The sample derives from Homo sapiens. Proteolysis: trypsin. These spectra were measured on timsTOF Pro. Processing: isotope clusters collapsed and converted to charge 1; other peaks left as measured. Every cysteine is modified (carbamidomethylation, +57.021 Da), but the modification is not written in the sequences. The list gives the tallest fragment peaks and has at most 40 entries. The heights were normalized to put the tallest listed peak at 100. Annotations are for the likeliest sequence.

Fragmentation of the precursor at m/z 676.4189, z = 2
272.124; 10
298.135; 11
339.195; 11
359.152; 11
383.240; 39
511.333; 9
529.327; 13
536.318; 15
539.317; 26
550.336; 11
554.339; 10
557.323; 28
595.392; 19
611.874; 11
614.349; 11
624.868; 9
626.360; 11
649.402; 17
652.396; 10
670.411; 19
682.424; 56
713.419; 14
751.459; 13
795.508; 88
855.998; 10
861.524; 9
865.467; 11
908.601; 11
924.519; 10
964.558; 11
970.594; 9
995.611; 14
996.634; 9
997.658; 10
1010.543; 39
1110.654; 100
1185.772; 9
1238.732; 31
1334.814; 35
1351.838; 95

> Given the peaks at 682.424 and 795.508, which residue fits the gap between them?
Gap: 113.084 | Match: leucine or isoleucine (L/I) | Residue mass: 113.084

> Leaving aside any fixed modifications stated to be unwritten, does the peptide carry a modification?
Nope.

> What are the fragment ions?
383.240: y3 +HVK
595.392: y5 +IV
682.424: y6 +S
795.508: y7 +L
908.601: y8 +I
995.611: y9 +S
1110.654: y10 +D
1238.732: y11 +K
557.323: b5
670.411: b6 +L
539.317: b5-H2O
652.396: b6-H2O
1351.838: precursor

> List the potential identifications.
LKDSILSIVHVK 99%

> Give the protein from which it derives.
C-Jun-amino-terminal kinase-interacting protein 4 (SPAG9, O60271), residues 999 to 1010.

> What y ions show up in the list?
y3, y5, y6, y7, y8, y9, y10 and y11.

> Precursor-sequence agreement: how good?
-0.2 ppm, based on a calculated m/z of 676.4190.

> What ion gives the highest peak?
The ion at m/z 1110.654 is y10, corresponding to the last 10 residues (DSILSIVHVK), charge 1+.